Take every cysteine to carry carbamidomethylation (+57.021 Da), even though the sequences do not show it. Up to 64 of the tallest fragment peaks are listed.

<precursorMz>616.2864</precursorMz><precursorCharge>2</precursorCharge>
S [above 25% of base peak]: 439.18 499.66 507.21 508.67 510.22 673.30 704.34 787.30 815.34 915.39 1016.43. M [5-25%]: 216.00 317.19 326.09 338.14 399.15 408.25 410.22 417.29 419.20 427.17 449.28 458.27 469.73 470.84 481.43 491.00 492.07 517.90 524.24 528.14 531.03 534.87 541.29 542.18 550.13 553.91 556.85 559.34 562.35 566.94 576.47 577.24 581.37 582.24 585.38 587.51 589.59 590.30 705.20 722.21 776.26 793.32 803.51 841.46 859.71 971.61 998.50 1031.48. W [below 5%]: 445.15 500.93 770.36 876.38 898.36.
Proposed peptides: {"TNTQNYATYR": 0.99}
Modifications: none | Chemical formula: C52H78N16O19 | Calculated mass: 1230.5629 Da | Error: -3.8 ppm | Backbone bonds with an ion: 7 of 9 | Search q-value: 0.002 | Order not fixed by the main ion series: T1-N2, Y9-R10
Ion assignments: 216.00 b2, 317.19 b3, 338.14 y2, 417.29 a4, 427.17 b4-H2O, 439.18 y3, 445.15 b4, 458.27 y7++, 499.66 y8-H2O++, 508.67 y8++, 510.22 y4, 542.18 b5-NH3, 556.85 y9-H2O++, 559.34 b5, 673.30 y5, 704.34 b6-H2O, 722.21 b6, 770.36 y6-NH3, 776.26 b7-NH3, 787.30 y6, 793.32 b7, 876.38 b8-H2O, 898.36 y7-NH3, 915.39 y7, 998.50 y8-H2O, 1016.43 y8

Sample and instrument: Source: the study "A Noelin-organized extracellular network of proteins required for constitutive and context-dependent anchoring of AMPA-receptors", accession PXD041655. The study's record names Mus musculus and Rattus norvegicus. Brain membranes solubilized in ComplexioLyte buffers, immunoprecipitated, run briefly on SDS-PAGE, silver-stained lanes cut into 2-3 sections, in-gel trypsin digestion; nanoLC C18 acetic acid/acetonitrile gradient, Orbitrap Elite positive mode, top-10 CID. Conditions of this sample: method: Orbitrap Elite, nanoLC-MS/MS, CID top-10, positive; genotype: wild type; treatment: affinity purification with anti-GluA1-4 antibody mix. The digesting enzyme was trypsin. Fragmentation technique: CID. MS2 resolution: low (0.5 m/z tolerance).